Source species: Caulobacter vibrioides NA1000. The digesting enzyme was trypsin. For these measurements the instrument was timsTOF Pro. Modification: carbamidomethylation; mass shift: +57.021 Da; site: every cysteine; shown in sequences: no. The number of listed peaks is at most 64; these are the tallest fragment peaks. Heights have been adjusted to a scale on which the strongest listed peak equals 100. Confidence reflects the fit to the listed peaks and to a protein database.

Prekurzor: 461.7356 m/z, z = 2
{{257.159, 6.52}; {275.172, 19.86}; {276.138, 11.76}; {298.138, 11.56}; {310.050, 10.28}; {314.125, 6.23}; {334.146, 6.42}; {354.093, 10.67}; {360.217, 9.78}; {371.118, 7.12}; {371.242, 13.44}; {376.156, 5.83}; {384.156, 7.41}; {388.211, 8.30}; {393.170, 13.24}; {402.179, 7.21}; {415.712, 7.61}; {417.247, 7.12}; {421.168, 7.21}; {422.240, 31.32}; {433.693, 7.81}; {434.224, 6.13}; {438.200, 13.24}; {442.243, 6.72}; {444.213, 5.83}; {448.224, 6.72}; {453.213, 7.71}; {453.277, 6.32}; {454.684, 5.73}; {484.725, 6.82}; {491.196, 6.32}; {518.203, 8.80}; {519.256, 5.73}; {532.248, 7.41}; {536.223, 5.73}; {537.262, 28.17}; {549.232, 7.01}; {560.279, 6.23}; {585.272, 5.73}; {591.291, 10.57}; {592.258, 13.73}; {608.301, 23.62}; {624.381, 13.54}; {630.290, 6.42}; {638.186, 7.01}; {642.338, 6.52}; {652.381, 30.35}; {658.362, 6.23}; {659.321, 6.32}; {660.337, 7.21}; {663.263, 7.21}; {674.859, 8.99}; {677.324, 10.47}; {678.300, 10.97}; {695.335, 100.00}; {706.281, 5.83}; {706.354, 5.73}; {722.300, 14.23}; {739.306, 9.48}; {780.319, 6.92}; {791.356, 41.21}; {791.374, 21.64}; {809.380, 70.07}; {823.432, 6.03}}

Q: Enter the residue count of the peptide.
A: A total of 8 residues.

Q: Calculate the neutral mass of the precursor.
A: Result 921.457 Da; calc: (m/z − 1.00728) × 2.

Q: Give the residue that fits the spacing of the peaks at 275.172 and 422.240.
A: Here the gap is 147.068, a match for phenylalanine (F) with its residue mass of 147.068.

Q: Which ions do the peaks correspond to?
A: y2 +QK = 275.172; y3 +F = 422.240; y4 +D = 537.262; y5 +A = 608.301; y6 +S = 695.335; y7 +N = 809.380; y2-H2O = 257.159; y4-H2O = 519.256; y6-H2O = 677.324; y6-NH3 = 678.300; y7-H2O = 791.374; b3-NH3 = 298.138; b6-H2O = 630.290

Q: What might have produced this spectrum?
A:
* LNSADFQK: 99%

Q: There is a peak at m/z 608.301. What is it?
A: m/z 608.301 corresponds to y5, i.e. the last 5 residues (ADFQK), charge 1+.